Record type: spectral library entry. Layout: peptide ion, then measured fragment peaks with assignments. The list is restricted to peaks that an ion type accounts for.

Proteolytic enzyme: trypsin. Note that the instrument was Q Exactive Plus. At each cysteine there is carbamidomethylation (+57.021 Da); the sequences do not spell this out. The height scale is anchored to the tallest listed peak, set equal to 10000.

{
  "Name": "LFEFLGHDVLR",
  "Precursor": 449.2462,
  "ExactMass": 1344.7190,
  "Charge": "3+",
  "MZ": [120.08, 696.38, 233.16, 249.12, 277.12, 534.29, 809.46, 478.77, 348.69, 405.23, 502.30, 320.18, 639.36, 616.82, 543.29, 261.16, 387.27, 956.53, 175.12, 424.18, 110.07, 259.11, 102.06, 288.20, 390.20, 195.09, 158.09, 679.35, 409.18, 423.20, 310.12],
  "I": [10000, 6465, 6421, 4438, 4229, 3140, 2959, 2778, 2522, 2363, 2334, 2213, 1865, 1591, 1571, 1483, 1444, 1403, 1188, 995, 790, 565, 373, 336, 328, 210, 158, 157, 115, 112, 111],
  "assignment": ["Imm-F", "y6", "a2", "internal-FE-CO", "internal-FE", "y9-H2O++", "y7", "y8++", "y6++", "y7++", "y4", "y5++", "y5", "y10++", "y9++", "b2", "y3", "y8", "y1", "internal-FEF", "Imm-H", "internal-FE-H2O", "Imm-E", "y2", "b3", "internal-GH", "y1-NH3", "y6-NH3", "internal-GHDV", "internal-LGHD", "internal-GHD"]
}
How sure: confident, 99%